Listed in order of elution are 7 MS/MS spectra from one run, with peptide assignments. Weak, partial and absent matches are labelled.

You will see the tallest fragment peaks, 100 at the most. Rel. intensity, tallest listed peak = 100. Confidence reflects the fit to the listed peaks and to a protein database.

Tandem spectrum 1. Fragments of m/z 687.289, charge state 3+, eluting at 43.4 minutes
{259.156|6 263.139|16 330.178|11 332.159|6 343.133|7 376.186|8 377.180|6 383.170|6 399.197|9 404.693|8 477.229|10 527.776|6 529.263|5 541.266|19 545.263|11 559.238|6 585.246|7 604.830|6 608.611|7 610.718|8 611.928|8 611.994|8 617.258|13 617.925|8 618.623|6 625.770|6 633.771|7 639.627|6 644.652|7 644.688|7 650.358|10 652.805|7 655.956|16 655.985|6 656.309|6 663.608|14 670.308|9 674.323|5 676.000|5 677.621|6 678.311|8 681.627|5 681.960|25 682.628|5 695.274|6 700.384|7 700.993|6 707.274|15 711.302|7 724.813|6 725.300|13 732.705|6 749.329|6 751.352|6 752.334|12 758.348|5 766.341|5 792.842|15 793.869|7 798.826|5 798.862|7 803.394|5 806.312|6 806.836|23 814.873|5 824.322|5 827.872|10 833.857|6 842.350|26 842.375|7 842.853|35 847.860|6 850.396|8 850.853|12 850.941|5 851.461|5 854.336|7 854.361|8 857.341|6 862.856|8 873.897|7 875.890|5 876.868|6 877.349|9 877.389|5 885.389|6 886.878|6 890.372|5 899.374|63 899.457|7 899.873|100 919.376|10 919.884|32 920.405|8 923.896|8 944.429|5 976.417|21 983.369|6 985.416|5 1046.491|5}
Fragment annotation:
| m/z | ion |
|---|---|
| 263.139 | y2 +PF |
| 377.180 | y3 +N |
| 330.178 | b3 +NSK |
| 695.274 | b6 +S(+79.97)PT |
| 824.322 | b7 +E |
| 725.300 | b12^2 |
| 806.836 | b13^2 +Y |
| 842.350 | b14^2 +A |
| 899.374 | b15^2 +N |
| 724.813 | y12-18^2 |
| 857.341 | y14-17^2 |
| 399.197 | b4-98 |
| 806.312 | b7-18 |
| 850.396 | b15-98^2 |
| 890.372 | b15-18^2 |
| 681.627 | prec-17^3 |
| 842.853 | b14^2+i |
| 899.873 | b15^2+i |
Putative IDs: {"NSKS(+79.97)PTEYHEPVYANPF": 0.90, "NS(+79.97)KSPTEYHEPVYANPF": 0.05}
The fragments leave the site open.
Monoisotopic mass: 2058.8724 Da | Bond coverage: 7 of 16

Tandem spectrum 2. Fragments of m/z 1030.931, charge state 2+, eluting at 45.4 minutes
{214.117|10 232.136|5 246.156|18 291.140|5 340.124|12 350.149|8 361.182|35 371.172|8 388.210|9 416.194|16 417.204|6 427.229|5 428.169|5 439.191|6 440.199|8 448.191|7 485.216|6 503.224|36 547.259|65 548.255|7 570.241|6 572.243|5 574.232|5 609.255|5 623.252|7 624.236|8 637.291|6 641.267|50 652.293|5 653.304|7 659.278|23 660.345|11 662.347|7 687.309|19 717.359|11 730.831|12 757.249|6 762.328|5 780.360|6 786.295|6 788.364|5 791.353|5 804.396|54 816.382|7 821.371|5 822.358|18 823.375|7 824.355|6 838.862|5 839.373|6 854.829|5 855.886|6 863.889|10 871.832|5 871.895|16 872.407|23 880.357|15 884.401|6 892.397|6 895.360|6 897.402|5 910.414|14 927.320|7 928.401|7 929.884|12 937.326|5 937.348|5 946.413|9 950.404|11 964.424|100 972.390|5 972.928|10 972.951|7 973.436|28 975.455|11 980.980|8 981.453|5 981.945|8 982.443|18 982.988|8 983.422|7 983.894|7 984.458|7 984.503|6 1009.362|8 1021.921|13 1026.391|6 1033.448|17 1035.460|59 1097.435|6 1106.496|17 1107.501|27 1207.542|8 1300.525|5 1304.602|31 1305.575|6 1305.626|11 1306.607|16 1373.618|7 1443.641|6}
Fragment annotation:
| m/z | ion |
|---|---|
| 246.156 | y2 +AR |
| 361.182 | y3 +D |
| 547.259 | y4 +W |
| 660.345 | y5 +L |
| 717.359 | y6 +G |
| 804.396 | y7 +S |
| 964.424 | y8 +C(+57.02) |
| 1035.460 | y9 +A |
| 1106.496 | y10 +A |
| 1207.542 | y11 +T |
| 1304.602 | y12 +P |
| 880.357 | y16^2 |
| 929.884 | y17^2 +V |
| 416.194 | b4 |
| 503.224 | b5 +S |
| 757.249 | b7 +SS(+79.97) |
| 1026.391 | b10 +PTA |
| 1097.435 | b11 +A |
| 946.413 | y8-18 |
| 1373.618 | y13-98 |
| 687.309 | y13-98^2 |
| 730.831 | y14-98^2 |
| 871.832 | y16-17^2 |
| 485.216 | b5-18 |
| 572.243 | b6-18 |
| 659.278 | b7-98 |
| 937.348 | b9-18 |
| 928.401 | b10-98 |
| 1009.362 | b10-17 |
| 981.945 | prec-98^2 |
| 1021.921 | prec-18^2 |
| 214.117 | internal VN |
| 982.443 | prec-98^2+i |
Putative IDs: {"MAVNSSS(+79.97)PTAAC(+57.02)SGLWDAR": 0.98}
Monoisotopic mass: 2059.8493 Da | Bond coverage: 15 of 18

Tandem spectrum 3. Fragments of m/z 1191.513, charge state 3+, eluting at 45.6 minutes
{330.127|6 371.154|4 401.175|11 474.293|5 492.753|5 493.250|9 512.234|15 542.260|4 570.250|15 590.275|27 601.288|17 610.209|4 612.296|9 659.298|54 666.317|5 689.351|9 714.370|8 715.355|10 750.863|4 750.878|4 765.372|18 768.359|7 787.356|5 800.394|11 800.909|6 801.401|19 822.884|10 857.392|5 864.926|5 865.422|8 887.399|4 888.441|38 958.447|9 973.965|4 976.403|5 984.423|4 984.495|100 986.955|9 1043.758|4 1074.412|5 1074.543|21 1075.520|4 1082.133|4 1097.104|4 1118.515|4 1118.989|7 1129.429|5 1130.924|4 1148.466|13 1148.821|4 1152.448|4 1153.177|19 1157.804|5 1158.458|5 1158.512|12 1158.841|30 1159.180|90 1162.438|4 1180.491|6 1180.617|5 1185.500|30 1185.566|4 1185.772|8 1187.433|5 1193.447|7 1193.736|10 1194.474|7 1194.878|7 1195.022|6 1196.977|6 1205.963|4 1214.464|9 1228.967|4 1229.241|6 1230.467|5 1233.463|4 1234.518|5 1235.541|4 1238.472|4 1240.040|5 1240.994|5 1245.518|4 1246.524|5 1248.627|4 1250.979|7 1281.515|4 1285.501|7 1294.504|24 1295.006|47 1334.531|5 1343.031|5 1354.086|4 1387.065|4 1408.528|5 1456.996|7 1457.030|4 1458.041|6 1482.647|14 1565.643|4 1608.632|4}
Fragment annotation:
| m/z | ion |
|---|---|
| 401.175 | y4 |
| 601.288 | y6 +SL |
| 714.370 | y7 +L |
| 801.401 | y8 +S |
| 888.441 | y9 +S |
| 1074.543 | y11 +SV |
| 765.372 | y16^2 |
| 822.884 | y17^2 +D |
| 887.399 | y18^2 +E |
| 612.296 | b6 |
| 857.392 | b9 +SSA |
| 958.447 | b10 +T |
| 768.359 | b8-18 |
| 1158.841 | prec-98^3 |
| 1185.500 | prec-18^3 |
| 1159.180 | prec-98^3+i |
Putative IDs: {"SPVQEASSATDTDTNS(+79.97)QEDPADTASVSSLSLSTGH": 0.25, "SPVQEASSATDT(+79.97)DTNSQEDPADTASVSSLSLSTGH": 0.25, "SPVQEASSATDTDT(+79.97)NSQEDPADTASVSSLSLSTGH": 0.20, "SPVQEASSAT(+79.97)DTDTNSQEDPADTASVSSLSLSTGH": 0.05, "none of these": 0.25}
The fragments leave the site open.

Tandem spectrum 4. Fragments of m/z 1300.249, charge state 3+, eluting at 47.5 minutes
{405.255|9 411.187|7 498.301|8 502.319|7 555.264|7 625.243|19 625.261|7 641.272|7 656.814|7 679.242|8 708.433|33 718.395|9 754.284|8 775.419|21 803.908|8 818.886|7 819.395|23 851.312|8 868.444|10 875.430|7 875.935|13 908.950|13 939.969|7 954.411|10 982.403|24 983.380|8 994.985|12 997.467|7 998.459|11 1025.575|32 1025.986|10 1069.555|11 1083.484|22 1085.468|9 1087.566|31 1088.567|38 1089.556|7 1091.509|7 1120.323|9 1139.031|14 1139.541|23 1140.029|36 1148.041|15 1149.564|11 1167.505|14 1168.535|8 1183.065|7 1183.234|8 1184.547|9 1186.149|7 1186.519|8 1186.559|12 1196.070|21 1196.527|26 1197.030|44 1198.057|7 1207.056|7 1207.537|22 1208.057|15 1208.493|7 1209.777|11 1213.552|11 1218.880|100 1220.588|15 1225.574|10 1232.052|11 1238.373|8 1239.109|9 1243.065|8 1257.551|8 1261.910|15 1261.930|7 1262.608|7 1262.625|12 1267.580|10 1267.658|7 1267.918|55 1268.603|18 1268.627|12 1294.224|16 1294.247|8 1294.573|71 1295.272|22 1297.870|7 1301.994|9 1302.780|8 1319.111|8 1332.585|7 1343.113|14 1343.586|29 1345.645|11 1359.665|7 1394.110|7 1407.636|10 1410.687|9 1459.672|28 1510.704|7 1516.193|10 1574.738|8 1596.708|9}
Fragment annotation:
| m/z | ion |
|---|---|
| 1410.687 | y12 |
| 818.886 | y14^2 +PE |
| 875.430 | y15^2 +L |
| 997.467 | y17^2 +ED |
| 1139.031 | y20^2 +PGE |
| 1218.880 | y33^3 |
| 625.243 | b6 |
| 754.284 | b7 +E |
| 982.403 | b9 +DL |
| 1186.559 | y21-18^2 |
| 1268.627 | y23-98^2 |
| 851.312 | b8-18 |
| 1267.580 | prec-98^3 |
| 1294.247 | prec-18^3 |
| 1294.573 | prec-17^3 |
| 875.935 | y15^2+i |
| 1139.541 | y20^2+i |
Putative IDs: {"EDPPGEEDLPGEEDLPGEEDLPEVKPKS(+79.97)EEEGSLK": 0.50, "EDPPGEEDLPGEEDLPGEEDLPEVKPKSEEEGS(+79.97)LK": 0.35, "none of these": 0.15}
The fragments leave the site open.

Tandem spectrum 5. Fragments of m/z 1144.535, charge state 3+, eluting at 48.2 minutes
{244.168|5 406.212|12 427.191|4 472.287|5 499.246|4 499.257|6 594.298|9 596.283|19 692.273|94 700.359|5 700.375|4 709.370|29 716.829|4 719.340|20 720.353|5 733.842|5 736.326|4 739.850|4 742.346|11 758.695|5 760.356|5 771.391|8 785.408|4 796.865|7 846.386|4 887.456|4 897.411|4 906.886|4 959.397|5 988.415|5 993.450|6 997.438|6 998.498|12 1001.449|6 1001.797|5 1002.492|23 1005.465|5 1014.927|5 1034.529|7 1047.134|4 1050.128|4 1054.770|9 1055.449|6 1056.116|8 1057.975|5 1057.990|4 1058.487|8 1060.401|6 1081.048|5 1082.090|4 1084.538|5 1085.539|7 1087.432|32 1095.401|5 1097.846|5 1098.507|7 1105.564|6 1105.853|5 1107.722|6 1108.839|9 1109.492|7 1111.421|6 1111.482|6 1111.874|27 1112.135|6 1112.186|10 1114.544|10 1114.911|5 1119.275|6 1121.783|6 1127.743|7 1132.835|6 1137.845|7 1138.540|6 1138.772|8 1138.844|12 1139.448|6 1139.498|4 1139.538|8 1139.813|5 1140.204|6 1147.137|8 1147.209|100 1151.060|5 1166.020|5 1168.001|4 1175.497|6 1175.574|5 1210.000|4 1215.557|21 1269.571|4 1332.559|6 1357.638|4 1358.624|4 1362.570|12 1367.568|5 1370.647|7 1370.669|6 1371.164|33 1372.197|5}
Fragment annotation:
| m/z | ion |
|---|---|
| 406.212 | y4 |
| 719.340 | y7 +PTN(+0.98) |
| 1002.492 | y10 +PSV |
| 709.370 | b7 |
| 1001.449 | b19^2 |
| 1057.990 | b20^2 +L |
| 1166.020 | b22^2 +SE |
| 1215.557 | b23^2 +V |
| 1084.538 | y11-17 |
| 594.298 | b6-18 |
| 1175.574 | b12-17 |
| 760.356 | b15-17^2 |
| 1111.874 | prec-98^3 |
| 1138.540 | prec-18^3 |
| 1058.487 | b20^2+i |
Putative IDs: {"RVSGPDPKPGSNC(+57.02)SPAQS(+79.97)VLSEVPSVPTN(+0.98)GMAK": 0.55, "none of these": 0.45}

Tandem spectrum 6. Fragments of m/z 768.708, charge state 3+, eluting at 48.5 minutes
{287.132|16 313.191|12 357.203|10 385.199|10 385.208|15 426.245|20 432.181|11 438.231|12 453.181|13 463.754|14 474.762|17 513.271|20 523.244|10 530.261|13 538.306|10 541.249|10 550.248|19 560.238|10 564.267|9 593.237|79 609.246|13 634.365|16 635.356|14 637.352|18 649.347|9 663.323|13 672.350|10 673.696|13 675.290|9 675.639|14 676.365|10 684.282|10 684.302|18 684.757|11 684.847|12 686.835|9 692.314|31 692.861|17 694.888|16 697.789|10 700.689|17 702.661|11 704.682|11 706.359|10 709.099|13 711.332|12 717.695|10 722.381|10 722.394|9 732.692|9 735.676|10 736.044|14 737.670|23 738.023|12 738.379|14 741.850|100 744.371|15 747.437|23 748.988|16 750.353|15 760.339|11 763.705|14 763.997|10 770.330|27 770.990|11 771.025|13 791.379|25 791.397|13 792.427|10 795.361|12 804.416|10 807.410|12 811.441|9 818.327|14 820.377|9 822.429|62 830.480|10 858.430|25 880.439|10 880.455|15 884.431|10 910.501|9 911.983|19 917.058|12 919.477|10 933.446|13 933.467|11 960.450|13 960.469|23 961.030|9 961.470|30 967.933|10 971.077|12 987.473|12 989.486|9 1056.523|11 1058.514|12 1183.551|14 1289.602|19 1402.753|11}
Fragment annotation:
| m/z | ion |
|---|---|
| 426.245 | y4 |
| 593.237 | y5 +S(+79.97) |
| 692.314 | y6 +V |
| 820.377 | y7 +Q |
| 933.446 | y8 +L |
| 741.850 | y13^2 |
| 791.379 | y14^2 +V |
| 960.469 | y18^2 |
| 1058.514 | y20^2 +PV |
| 385.208 | b4 |
| 822.429 | b9 |
| 919.477 | b10 +P |
| 675.290 | y6-17 |
| 722.394 | y7-98 |
| 523.244 | y9-17^2 |
| 692.861 | y13-98^2 |
| 961.030 | y19-98^2 |
| 804.416 | b9-18 |
| 736.044 | prec-98^3 |
| 438.231 | internal PGPSV |
| 550.248 | internal PPPEE |
Putative IDs: {"STPVPGPSVPPPEELQVS(+79.97)PGPR": 0.99}
Monoisotopic mass: 2303.1199 Da | Bond coverage: 10 of 21

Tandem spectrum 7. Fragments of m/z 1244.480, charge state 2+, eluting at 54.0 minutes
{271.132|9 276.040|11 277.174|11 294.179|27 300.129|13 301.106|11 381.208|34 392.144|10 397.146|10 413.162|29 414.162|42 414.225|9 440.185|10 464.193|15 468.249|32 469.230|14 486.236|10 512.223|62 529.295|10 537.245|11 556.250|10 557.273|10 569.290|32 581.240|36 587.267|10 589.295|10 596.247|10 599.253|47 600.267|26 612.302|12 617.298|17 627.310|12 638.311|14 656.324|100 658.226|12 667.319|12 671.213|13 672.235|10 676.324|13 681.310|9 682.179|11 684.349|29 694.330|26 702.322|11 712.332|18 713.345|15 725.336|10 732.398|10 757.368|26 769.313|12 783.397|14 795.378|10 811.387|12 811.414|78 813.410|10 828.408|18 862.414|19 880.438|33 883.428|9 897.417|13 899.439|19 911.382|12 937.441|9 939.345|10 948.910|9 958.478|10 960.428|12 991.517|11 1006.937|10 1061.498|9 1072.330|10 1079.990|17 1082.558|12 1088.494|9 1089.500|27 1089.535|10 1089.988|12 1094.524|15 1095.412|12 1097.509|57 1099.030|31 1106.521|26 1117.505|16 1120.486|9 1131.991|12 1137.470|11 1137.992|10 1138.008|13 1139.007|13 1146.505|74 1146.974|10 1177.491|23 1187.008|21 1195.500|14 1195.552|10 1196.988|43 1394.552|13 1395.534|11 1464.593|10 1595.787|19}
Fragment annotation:
| m/z | ion |
|---|---|
| 294.179 | y2 +FK |
| 381.208 | y3 +S |
| 468.249 | y4 +S |
| 569.290 | y5 +T |
| 656.324 | y6 +S |
| 757.368 | y7 +T |
| 828.408 | y8 +A |
| 413.162 | b4 |
| 512.223 | b5 +V |
| 599.253 | b6 +S |
| 712.332 | b7 +L |
| 811.414 | b8 +V |
| 638.311 | y6-18 |
| 811.387 | y8-17 |
| 897.417 | y9-98 |
| 1117.505 | y11-98 |
| 1095.412 | y20-17^2 |
| 581.240 | b6-18 |
| 694.330 | b7-18 |
| 880.438 | b9-98 |
| 937.441 | b10-98 |
| 684.349 | a7 |
| 1195.500 | prec-98^2 |
Putative IDs: {"HGSMVSLVS(+79.97)GAS(+79.97)GYS(+79.97)ATSTSSFK": 0.95}
Monoisotopic mass: 2486.9468 Da | Bond coverage: 12 of 22

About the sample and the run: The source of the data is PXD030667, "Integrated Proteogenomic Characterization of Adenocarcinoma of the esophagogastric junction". In terms of species, the sample is from Homo sapiens. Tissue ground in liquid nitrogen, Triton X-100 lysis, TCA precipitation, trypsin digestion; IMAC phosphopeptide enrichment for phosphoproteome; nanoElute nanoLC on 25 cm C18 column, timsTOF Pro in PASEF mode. The peptides result from digestion with trypsin.